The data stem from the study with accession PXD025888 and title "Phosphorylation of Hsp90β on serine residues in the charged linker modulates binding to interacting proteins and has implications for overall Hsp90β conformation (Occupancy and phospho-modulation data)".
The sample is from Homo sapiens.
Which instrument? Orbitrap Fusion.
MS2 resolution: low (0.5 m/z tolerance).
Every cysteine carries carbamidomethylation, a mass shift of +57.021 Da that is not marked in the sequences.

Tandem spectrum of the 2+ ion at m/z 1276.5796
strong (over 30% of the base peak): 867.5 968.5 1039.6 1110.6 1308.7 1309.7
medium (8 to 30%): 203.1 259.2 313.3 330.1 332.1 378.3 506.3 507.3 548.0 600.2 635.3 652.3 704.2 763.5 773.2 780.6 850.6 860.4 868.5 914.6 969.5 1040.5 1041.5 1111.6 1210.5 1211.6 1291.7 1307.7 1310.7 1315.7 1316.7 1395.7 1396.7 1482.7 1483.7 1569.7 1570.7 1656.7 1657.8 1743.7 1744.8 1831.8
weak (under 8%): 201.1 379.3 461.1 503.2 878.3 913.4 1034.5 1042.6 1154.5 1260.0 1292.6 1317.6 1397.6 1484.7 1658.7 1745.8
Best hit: MAEESSSSSSSSSPTAATSQQQQLK[Label:13C(6)15N(2)]
Confidence: 0.99
Other contenders: none close
Molecular formula: C93[13C]6H166N28[15N]2O46S | Calculated monoisotopic mass: 2551.1435 Da | Mass error: +0.4 ppm | Explained intensity: 69% | Bond coverage: 15 of 24 | From protein: Cullin-4B (CUL4B, Q13620) | Position in protein: 134-158 | Organism: Homo sapiens | Observed mass: 2551.145 Da | Residues whose order the peaks leave open: M1-A2, Q21-K25
Ions assigned: 652.3 y5 | 780.6 y6 +Q | 867.5 y7 +S | 968.5 y8 +T | 1039.6 y9 +A | 1110.6 y10 +A | 1211.6 y11 +T | 1308.7 y12 +P | 1395.7 y13 +S | 1482.7 y14 +S | 1569.7 y15 +S | 1656.7 y16 +S | 203.1 b2 +MA | 332.1 b3 +E | 461.1 b4 +E | 378.3 y3-H2O | 506.3 y4-H2O | 763.5 y6-NH3 | 850.6 y7-NH3 | 1291.7 y12-NH3 | 704.2 b7-H2O | 878.3 b9-H2O | 635.3 y5-NH3 or b6 | 868.5 y7 M+1 | 969.5 y8 M+1 | 1040.5 y9 M+1 | 1111.6 y10 M+1 | 1292.6 y12-NH3 M+1 | 1309.7 y12 M+1 | 1483.7 y14 M+1 | 1570.7 y15 M+1 | 1657.8 y16 M+1